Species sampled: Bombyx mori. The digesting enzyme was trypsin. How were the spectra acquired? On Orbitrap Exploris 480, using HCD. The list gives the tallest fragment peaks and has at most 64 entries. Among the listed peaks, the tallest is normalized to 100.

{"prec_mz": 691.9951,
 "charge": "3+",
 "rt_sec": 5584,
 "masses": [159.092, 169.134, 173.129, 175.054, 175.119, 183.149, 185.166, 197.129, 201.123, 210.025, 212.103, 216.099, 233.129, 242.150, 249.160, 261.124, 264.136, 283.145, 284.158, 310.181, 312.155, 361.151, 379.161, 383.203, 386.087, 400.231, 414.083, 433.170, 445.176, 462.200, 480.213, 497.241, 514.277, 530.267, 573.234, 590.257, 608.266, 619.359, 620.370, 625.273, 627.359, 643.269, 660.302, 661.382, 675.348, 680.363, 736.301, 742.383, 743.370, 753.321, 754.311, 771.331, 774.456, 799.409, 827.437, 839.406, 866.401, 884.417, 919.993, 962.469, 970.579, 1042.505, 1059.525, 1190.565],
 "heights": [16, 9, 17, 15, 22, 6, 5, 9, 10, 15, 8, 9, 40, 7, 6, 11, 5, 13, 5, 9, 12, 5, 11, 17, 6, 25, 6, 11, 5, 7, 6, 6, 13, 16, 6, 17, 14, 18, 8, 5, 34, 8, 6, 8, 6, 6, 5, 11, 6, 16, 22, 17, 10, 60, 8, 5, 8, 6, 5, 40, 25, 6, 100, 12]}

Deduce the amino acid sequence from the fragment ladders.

The precursor, m/z 691.9951 with charge state 3+, has neutral mass 2072.963 Da.

y ions, from the C-terminus, starting at water plus a proton (19.018):
y1 175.119: +156.101 = R
y? 400.231: +225.112 = a gap that may be P + Q (this step gives no order)
y? 514.277: +114.046 = N
y? 627.359: +113.082 = L/I
y? 742.383: +115.024 = D
y? 799.409: +57.026 = G
y? 962.469: +163.060 = Y
y? 1059.525: +97.056 = P
y? 1190.565: +131.040 = M
The whole peptide (MH+) lies 883.41 above the last y ion, matching an unresolved gap

The b-ion series, read from the N-terminus, with a start of 1.007 (one proton):
b? 480.213: +479.206 = an unresolved gap
b? 608.266: +128.053 = Q
b? 771.331: +163.065 = Y
b? 884.417: +113.086 = L/I

These singly charged ions give only part of the sequence: {479.206}QYLMPYGDLN{225.112}R. L is written for L/I.

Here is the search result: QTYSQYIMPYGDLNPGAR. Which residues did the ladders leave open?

479.206: QTYS, 479.202 by calculation
225.112: PGA, 225.111 by calculation
Its calculated mass is 2072.963 Da, and the precursor gives 2072.963.

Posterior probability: 99%
Fragment matches: y1 (175.119) | b2-H2O (212.103) | int(SQ) (216.099) | int(PY-CO) (233.129) | int(PY) (261.124) | int(YSQ-H2O) (361.151) | int(YSQ) (379.161) | y4-NH3 (383.203) | y4 (400.231) | int(PYGD) (433.170) | b4-H2O (462.200) | b4 (480.213) | y5 (514.277) | y10^2 (530.267) | b5-H2O (590.257) | b5 (608.266) | y6 (627.359) | int(PYGDLN) (660.302) | y7 (742.383) | b6-H2O (753.321) | b6-NH3 (754.311) | b6 (771.331) | y8 (799.409) | b7-H2O (866.401) | b7 (884.417) | y9 (962.469) | y10-NH3 (1042.505) | y10 (1059.525) | y11 (1190.565)